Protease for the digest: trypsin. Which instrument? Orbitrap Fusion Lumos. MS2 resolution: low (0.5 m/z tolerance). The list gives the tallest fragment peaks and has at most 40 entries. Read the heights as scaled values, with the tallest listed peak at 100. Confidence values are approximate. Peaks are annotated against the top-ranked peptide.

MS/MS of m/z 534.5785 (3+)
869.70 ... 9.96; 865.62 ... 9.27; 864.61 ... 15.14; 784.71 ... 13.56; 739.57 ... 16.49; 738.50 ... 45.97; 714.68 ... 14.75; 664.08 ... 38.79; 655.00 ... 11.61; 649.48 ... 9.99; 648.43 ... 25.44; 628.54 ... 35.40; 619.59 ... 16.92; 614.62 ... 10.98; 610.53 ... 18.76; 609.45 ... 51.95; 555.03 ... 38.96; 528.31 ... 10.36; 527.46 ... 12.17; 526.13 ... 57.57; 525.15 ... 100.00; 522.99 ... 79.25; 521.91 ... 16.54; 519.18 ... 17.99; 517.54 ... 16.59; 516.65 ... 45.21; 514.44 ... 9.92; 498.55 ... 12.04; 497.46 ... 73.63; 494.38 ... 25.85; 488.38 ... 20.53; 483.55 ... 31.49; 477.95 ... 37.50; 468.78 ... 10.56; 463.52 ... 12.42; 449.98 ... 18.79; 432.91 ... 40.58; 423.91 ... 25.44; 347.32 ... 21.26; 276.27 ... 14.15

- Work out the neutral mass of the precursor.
  Neutral mass: 1600.714 Da; formula: (m/z − 1.00728) × 3.

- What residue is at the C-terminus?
  R, arginine.

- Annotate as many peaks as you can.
  276.27 (y2), 347.32 (y3), 423.91 (b8-H2O++), 432.91 (b8++), 477.95 (y8++), 488.38 (b9-H2O++), 494.38 (y4), 497.46 (b9++), 555.03 (b10++), 609.45 (y5), 610.53 (y5 M+1), 619.59 (y11++ or b11-H2O++), 628.54 (b11++), 648.43 (b6), 649.48 (b6 M+1), 655.00 (b12-H2O++), 664.08 (b12++), 714.68 (b13++), 738.50 (y6), 739.57 (y6 M+1), 864.61 (b8), 865.62 (b8 M+1)

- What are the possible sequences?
  NHLPGESEEDFATR (prob. 0.99)

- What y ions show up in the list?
  y2, y3, y4, y5, y6 and y8.